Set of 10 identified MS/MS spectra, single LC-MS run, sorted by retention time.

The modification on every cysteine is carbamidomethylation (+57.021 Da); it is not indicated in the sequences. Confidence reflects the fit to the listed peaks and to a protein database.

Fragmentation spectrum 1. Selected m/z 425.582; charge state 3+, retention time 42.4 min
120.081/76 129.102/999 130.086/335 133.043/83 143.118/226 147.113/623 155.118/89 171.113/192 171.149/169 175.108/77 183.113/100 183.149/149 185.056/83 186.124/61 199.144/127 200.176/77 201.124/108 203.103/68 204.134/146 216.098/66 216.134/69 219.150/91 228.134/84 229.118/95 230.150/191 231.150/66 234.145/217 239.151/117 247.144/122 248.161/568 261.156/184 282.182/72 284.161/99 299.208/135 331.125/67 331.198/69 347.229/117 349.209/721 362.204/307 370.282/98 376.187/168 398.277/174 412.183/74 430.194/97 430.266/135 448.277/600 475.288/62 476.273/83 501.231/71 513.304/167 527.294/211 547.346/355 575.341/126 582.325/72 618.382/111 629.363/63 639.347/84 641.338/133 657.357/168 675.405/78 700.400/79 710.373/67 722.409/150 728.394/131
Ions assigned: 147.11 is y1, 248.16 is y2, 349.21 is y3, 175.11 is y3++, 448.28 is y4, 547.35 is y5, 618.38 is y6, 675.41 is y7, 299.21 is b3, 398.28 is b4, 513.30 is b5, 657.36 is b7, 728.39 is b8, 129.10 is y1-H2O, 130.09 is y1-NH3, 230.15 is y2-H2O, 331.20 is y3-H2O, 430.27 is y4-H2O, 282.18 is b3-NH3, 582.33 is b6-H2O, 639.35 is b7-H2O, 200.18 is a2, 370.28 is a4, 629.36 is a7, 700.40 is a8, 143.12 is VA-CO internal, 171.11 is VA internal, 171.15 is VV-CO internal, 183.11 is VT-H2O internal, 199.14 is VV internal, 201.12 is VT internal, 203.10 is TT internal, 216.10 is SGA internal, 228.13 is GAV internal, 331.13 is DSGA internal
Sequences that fit:
- KVAVDSGAVVTTK | very strong
Backbone bonds with an ion: 10 of 12
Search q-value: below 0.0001
From protein: DNA-directed RNA polymerase subunit beta (rpoB, Q8RHI6)

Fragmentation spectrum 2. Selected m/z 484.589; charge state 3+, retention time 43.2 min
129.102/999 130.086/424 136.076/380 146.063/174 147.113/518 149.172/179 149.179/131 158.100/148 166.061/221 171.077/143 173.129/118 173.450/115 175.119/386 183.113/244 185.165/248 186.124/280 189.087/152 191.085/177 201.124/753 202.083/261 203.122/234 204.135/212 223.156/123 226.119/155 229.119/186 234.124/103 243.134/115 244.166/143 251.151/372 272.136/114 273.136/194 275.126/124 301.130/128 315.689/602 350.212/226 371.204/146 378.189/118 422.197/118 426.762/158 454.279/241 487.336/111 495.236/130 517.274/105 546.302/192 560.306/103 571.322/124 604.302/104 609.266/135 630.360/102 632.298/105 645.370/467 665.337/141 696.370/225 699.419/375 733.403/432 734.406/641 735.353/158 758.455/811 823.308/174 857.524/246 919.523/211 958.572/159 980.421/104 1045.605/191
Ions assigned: 147.11 is y1, 546.30 is y4, 645.37 is y5, 758.46 is y6, 857.52 is y7, 958.57 is y8, 1045.61 is y9, 129.10 is y1-H2O, 130.09 is y1-NH3, 191.09 is a2
Sequences that fit:
- MSSTSTVIVNREK | very strong
Backbone bonds with an ion: 7 of 12
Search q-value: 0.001
From protein: MORN repeat protein (HMPREF0397_1313, D5RDM8)

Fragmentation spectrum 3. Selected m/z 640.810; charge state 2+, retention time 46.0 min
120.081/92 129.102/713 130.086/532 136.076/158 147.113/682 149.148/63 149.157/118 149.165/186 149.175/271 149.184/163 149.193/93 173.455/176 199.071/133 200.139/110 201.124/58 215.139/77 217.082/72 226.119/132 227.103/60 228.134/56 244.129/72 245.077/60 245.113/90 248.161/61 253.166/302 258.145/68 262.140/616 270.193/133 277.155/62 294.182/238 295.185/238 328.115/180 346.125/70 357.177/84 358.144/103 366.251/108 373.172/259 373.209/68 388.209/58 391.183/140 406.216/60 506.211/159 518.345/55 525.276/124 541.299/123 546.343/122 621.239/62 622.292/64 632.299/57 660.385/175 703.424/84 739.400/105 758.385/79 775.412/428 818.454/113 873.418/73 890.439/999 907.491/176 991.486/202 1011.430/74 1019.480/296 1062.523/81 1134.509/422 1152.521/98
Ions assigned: 147.11 is y1, 262.14 is y2, 391.18 is y3, 506.21 is y4, 621.24 is y5, 1011.43 is y8, 270.19 is b2, 546.34 is b4, 660.39 is b5, 775.41 is b6, 388.21 is b6++, 890.44 is b7, 1019.48 is b8, 1134.51 is b9, 129.10 is y1-H2O, 130.09 is y1-NH3, 244.13 is y2-H2O, 245.11 is y2-NH3, 373.17 is y3-H2O, 253.17 is b2-NH3, 366.25 is b3-NH3, 758.39 is b6-NH3, 873.42 is b7-NH3, 518.35 is a4, 991.49 is a8, 632.30 is parent-NH3++, 217.08 is DE-CO internal, 245.08 is DE internal, 277.16 is LY internal, 136.08 is imm. Y
Sequences that fit:
- IRLYNDDEDK | very strong
Backbone bonds with an ion: 7 of 9
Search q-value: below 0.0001
From protein: Valine--tRNA ligase (valS, Q8RHK3)

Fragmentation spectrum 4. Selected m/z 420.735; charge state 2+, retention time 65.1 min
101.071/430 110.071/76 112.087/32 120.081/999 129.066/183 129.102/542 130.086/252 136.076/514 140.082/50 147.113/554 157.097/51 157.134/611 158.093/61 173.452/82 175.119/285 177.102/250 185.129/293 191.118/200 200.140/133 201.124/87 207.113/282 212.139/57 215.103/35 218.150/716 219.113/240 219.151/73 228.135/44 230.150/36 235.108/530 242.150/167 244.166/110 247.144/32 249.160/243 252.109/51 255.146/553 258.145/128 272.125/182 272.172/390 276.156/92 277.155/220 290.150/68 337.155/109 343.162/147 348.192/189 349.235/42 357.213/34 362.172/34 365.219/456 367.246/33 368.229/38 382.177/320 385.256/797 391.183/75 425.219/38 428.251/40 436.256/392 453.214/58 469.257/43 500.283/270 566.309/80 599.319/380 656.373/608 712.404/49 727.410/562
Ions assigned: 147.11 is y1, 218.15 is y2, 365.22 is y3, 436.26 is y4, 599.32 is y5, 712.40 is y6, 129.07 is b2, 242.15 is b3, 129.10 is y1-H2O, 130.09 is y1-NH3, 200.14 is y2-H2O, 201.12 is y2-NH3, 348.19 is y3-NH3, 101.07 is a2, 290.15 is AFA internal, 382.18 is YAF internal, 453.21 is YAFA internal, 120.08 is imm. F, 136.08 is imm. Y
Sequences that fit:
- GAIYAFAK | very strong
Backbone bonds with an ion: 6 of 7
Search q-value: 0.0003
From protein: Aminotransferase (aspC, D5RCE4)

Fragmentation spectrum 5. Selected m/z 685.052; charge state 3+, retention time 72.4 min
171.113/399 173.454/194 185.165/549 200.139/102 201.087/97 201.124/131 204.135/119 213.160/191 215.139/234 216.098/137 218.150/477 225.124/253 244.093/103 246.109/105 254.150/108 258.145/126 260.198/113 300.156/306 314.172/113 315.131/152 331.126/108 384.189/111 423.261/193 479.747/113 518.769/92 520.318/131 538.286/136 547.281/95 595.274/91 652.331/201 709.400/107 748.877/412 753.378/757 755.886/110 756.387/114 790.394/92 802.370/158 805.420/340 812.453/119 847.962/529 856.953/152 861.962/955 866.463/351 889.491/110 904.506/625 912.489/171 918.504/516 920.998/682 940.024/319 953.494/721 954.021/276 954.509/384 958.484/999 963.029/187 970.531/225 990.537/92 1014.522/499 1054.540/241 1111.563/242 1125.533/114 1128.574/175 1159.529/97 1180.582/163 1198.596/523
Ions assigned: 218.15 is y2, 520.32 is y9++, 921.00 is y17++, 970.53 is y18++, 213.16 is b2, 1014.52 is b10, 1128.57 is b11, 748.88 is b14++, 805.42 is b15++, 861.96 is b16++, 918.50 is b17++, 954.02 is b18++, 200.14 is y2-H2O, 201.12 is y2-NH3, 912.49 is y17-NH3++, 185.17 is a2, 216.10 is SGA internal
Sequences that fit:
- IVSGAIRDSDNPRDLLIAK | very strong
Backbone bonds with an ion: 9 of 18
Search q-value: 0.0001
From protein: Citrate lyase alpha chain (citF, D5RB15)
Probably mixed in: GISGTSLTNDYIK [z=2] - 171.11 is b2, 258.15 is b3, 260.20 is y2, 423.26 is y3, 538.29 is y4, 652.33 is y5, 753.38 is y6, 866.46 is y7, 953.49 is y8, 1054.54 is y9, 1111.56 is y10, 1198.60 is y11

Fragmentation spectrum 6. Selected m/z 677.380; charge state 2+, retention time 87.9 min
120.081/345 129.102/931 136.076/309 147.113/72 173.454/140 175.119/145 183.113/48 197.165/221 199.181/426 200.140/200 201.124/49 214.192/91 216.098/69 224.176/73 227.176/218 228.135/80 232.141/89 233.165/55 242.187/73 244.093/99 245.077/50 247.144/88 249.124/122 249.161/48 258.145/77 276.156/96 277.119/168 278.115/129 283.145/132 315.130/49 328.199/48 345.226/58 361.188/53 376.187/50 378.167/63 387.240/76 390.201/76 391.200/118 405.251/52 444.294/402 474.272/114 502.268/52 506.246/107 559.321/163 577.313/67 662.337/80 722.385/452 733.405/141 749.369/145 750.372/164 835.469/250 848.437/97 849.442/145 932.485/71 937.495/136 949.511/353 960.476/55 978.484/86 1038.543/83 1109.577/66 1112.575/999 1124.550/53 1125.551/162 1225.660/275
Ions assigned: 175.12 is y1, 232.14 is y2, 345.23 is y3, 444.29 is y4, 559.32 is y5, 722.39 is y6, 835.47 is y7, 949.51 is y8, 1112.58 is y9, 1225.66 is y10, 242.19 is b2, 405.25 is b3, 328.20 is y3-NH3, 932.49 is y8-NH3, 224.18 is b2-H2O, 387.24 is b3-H2O, 502.27 is b4-NH3, 214.19 is a2, 200.14 is NI-CO internal, 228.14 is NI internal, 278.12 is YN internal, 378.17 is YDV internal, 391.20 is IYN internal, 136.08 is imm. Y
Sequences that fit:
- KIYNIYDVIGR | very strong
Backbone bonds with an ion: 10 of 10
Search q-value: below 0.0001
From protein: Glutaconyl-CoA decarboxylase subunit alpha (gcdA, D5RC23)
Probably mixed in: ILFEVSGVTEEK [z=2] - 147.11 is y1, 227.18 is b2, 276.16 is y2, 506.25 is y4, 662.34 is y6, 749.37 is y7, 848.44 is y8, 1124.55 is y10

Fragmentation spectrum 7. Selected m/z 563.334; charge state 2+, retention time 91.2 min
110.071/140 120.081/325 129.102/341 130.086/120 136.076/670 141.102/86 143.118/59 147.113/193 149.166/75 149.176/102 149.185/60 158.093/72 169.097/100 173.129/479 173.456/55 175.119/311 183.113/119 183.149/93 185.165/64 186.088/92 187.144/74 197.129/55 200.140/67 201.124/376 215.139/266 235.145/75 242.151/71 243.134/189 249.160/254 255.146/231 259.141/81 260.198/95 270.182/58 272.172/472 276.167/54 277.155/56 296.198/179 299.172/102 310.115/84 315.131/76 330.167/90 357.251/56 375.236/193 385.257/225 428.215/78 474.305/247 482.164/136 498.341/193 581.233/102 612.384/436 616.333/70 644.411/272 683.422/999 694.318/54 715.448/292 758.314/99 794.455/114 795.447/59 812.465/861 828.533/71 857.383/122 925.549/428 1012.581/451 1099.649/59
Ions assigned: 175.12 is y1, 272.17 is y2, 385.26 is y3, 498.34 is y4, 612.38 is y5, 683.42 is y6, 812.47 is y7, 925.55 is y8, 1012.58 is y9, 201.12 is b2, 158.09 is y1-NH3, 255.15 is y2-NH3, 794.46 is y7-H2O, 183.11 is b2-H2O, 296.20 is b3-H2O, 173.13 is a2, 186.09 is AN internal, 215.14 is LE-CO internal, 243.13 is LE internal, 299.17 is ANL internal, 315.13 is EAN internal, 330.17 is SLE internal, 428.22 is LEAN internal
Sequences that fit:
- LSLEANLLPR | very strong
Backbone bonds with an ion: 9 of 9
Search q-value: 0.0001
From protein: AlwI restriction endonuclease (HMPREF0397_1779, D5REZ4)

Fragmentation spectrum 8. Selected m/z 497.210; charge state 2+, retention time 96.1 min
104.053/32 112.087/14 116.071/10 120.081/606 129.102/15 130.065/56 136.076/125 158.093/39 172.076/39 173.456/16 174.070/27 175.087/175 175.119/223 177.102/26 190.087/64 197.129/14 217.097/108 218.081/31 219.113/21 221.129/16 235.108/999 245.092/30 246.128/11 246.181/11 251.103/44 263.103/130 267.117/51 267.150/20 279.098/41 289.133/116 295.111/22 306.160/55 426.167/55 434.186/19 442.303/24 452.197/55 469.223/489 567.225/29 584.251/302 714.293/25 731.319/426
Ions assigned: 175.12 is y1, 306.16 is y2, 469.22 is y3, 584.25 is y4, 731.32 is y5, 263.10 is b2, 158.09 is y1-NH3, 289.13 is y2-NH3, 452.20 is y3-NH3, 567.23 is y4-NH3, 714.29 is y5-NH3, 245.09 is b2-H2O, 235.11 is a2, 251.10 is DY-CO internal, 267.12 is YM-CO internal, 279.10 is DY internal, 295.11 is YM internal, 426.17 is FDY internal, 104.05 is imm. M, 112.09 is imm. R-NH3, 120.08 is imm. F, 136.08 is imm. Y
Sequences that fit:
- DFFDYMR | very strong
Backbone bonds with an ion: 5 of 6
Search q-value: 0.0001
From protein: UDP-4-keto-6-deoxy-N-acetylglucosamine 4-aminotransferase (pseC, D5RFF7)

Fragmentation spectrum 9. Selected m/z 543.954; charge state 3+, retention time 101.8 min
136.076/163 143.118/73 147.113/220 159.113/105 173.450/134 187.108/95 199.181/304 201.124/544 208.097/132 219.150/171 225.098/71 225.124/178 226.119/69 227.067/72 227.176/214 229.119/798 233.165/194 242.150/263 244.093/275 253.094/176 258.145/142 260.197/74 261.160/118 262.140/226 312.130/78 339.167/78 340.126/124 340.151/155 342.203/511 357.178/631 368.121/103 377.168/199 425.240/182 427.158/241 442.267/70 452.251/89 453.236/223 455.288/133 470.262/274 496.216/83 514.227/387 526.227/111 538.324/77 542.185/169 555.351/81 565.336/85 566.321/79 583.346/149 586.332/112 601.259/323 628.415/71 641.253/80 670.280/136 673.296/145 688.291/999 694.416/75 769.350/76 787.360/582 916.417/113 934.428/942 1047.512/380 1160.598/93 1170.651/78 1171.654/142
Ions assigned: 147.11 is y1, 262.14 is y2, 377.17 is y3, 514.23 is y4, 601.26 is y5, 688.29 is y6, 787.36 is y7, 934.43 is y8, 1047.51 is y9, 1160.60 is y10, 242.15 is b2, 357.18 is b3, 470.26 is b4, 583.35 is b5, 496.22 is y4-H2O, 670.28 is y6-H2O, 769.35 is y7-H2O, 916.42 is y8-H2O, 225.12 is b2-NH3, 339.17 is b3-H2O, 340.15 is b3-NH3, 452.25 is b4-H2O, 453.24 is b4-NH3, 565.34 is b5-H2O, 566.32 is b5-NH3, 442.27 is a4, 555.35 is a5, 159.11 is VS-CO internal, 187.11 is VS internal, 199.18 is LL-CO internal, 201.12 is DL-CO internal, 225.10 is SH internal, 227.18 is LL internal, 229.12 is DL internal, 233.17 is IF-CO internal, 244.09 is QD internal, 253.09 is HD internal, 261.16 is IF internal, 312.13 is SSH internal, 340.13 is SHD internal, 342.20 is DLL internal, 368.12 is HDD internal, 427.16 is SSHD internal, 455.29 is DLLI internal
Sequences that fit:
- LQDLLIFVSSHDDK | strong
Backbone bonds with an ion: 12 of 13
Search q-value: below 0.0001
From protein: Chaperone protein HtpG (htpG, Q8RGH4)

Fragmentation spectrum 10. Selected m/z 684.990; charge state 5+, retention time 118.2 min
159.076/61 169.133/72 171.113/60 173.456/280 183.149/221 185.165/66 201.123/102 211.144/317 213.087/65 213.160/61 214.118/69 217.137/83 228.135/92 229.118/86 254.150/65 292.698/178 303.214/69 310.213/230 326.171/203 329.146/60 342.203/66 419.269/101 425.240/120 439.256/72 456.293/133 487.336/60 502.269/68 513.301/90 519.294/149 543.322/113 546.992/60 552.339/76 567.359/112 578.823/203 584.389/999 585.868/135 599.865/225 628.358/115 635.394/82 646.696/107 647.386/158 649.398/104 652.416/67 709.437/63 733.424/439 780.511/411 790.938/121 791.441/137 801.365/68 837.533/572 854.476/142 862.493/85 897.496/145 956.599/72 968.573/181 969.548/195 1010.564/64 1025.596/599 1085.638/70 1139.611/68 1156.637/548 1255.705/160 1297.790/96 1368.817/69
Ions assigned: 303.21 is y2, 487.34 is y4, 584.39 is y5, 292.70 is y5++, 780.51 is y7, 837.53 is y8, 419.27 is y8++, 968.57 is y9, 1025.60 is y10, 513.30 is y10++, 1156.64 is y11, 578.82 is y11++, 1255.71 is y12, 628.36 is y12++, 733.42 is y14++, 790.94 is y15++, 897.50 is y18++, 519.29 is b4, 647.39 is b5, 956.60 is b8, 1085.64 is b9, 543.32 is b9++, 599.87 is b10++, 1297.79 is b11, 649.40 is b11++, 1368.82 is b12, 567.36 is y5-NH3, 1139.61 is y11-NH3, 502.27 is b4-NH3, 862.49 is b17-H2O++, 969.55 is b19-H2O++, 159.08 is TG internal, 171.11 is VA internal, 183.15 is PL-CO internal, 185.17 is LV-CO internal, 201.12 is VE-CO internal, 211.14 is PL internal, 213.09 is DP internal, 213.16 is LV internal, 214.12 is GGV internal, 228.14 is NL internal, 229.12 is VE internal, 254.15 is GPV internal, 310.21 is PLV internal, 326.17 is DPL internal, 329.15 is GGVD internal, 342.20 is LVE internal, 425.24 is VDPL internal, 439.26 is PLVE internal, 552.34 is PLVEI internal, 791.44 is y15++ isotope
Sequences that fit:
- KYNLKPLVEIVATGTGGVDPLVMGMGPVPAIRK | very strong
Backbone bonds with an ion: 19 of 32
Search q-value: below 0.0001
From protein: Acetyl-CoA C-acetyltransferase (atoB, D5RE94)

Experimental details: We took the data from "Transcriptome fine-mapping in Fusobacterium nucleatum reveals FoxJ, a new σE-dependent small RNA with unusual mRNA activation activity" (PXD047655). Sampled organism(s): Fusobacterium nucleatum subsp. nucleatum ATCC 23726. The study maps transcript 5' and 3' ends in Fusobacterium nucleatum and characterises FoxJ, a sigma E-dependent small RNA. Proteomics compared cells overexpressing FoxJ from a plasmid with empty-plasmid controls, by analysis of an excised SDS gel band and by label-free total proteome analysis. The peptides come from proteins digested with trypsin. Instrument used: Orbitrap Fusion. Fragmentation used: HCD.